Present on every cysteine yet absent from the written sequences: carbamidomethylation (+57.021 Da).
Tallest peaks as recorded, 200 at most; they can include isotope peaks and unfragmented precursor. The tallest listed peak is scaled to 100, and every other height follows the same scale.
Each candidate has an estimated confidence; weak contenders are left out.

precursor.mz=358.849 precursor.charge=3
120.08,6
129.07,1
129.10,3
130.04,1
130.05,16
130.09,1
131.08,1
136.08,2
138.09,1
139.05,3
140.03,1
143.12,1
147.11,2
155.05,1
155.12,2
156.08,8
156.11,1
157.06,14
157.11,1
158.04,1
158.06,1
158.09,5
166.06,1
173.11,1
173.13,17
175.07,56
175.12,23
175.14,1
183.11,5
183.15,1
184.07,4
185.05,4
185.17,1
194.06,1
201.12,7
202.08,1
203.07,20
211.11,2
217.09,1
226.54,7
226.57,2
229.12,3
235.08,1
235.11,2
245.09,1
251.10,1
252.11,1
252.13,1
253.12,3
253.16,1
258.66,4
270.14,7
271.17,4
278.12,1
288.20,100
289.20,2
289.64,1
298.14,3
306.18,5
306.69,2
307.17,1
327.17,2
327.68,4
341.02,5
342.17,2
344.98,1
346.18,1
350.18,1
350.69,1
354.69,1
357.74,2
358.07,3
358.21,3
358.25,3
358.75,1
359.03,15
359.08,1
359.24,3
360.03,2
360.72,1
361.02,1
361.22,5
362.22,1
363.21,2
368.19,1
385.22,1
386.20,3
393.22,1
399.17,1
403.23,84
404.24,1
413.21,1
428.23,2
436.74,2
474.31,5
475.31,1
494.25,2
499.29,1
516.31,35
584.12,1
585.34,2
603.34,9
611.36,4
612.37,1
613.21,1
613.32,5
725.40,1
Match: SDFNHLSVR
Posterior probability: 0.99
Mods: none
Calculated monoisotopic mass: 1073.5254 Da
Bonds covered: 7 of 8
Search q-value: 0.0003
Taxon: Fervidobacterium changbaicum
Measured neutral mass: 1073.525 Da
Residues whose order the peaks leave open: S7-V8
Identified fragments: Imm-F (120.08) | y1-H2O (157.11) | y1-NH3 (158.09) | a2 (175.07) | y1 (175.12) | b2-H2O (185.05) | b2 (203.07) | y5++ (306.18) | y5++ isotope (306.69) | y6-NH3++ (354.69) | y3 (361.22) | y3 isotope (362.22) | y6++ (363.21) | int FNH (399.17) | y7-NH3++ (428.23) | y7++ (436.74) | y4 (474.31) | y4 isotope (475.31) | y8++ (494.25) | y5 (611.36) | y5 isotope (612.37) | y6 (725.40)

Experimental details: The sample was obtained from Fervidobacterium changbaicum. Sample conditions: strain: CBS-1; genome: CP026721. Cleaved with trypsin. These spectra were measured on Orbitrap Exploris 480.